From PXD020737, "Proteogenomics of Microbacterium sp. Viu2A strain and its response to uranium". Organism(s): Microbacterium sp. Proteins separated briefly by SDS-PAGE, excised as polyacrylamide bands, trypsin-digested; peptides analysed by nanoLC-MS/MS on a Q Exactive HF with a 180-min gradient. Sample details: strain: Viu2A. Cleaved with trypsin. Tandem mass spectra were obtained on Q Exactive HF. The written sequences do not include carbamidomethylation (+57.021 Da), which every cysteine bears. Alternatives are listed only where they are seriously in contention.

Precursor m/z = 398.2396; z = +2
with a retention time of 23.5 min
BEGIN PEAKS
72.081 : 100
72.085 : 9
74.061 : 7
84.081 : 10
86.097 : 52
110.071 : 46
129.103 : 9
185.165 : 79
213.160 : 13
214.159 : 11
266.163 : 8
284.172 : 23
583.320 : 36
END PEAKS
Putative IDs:
#1 VLDALHK [probable]
Chemical formula: C36H62N10O10 | Calculated mass: 794.4650 Da | Precursor mass error: -0.5 ppm | Intensity explained: 93% | Order not shown by the fragments: V1-L2, D3-L5, H6-K7
Annotation: {"72.081": "immonium V", "84.081": "immonium K-NH3", "86.097": "immonium L/I", "110.071": "immonium H", "129.103": "y1-H2O", "185.165": "a2", "213.160": "b2", "266.163": "y2-H2O", "284.172": "y2", "583.320": "y5"}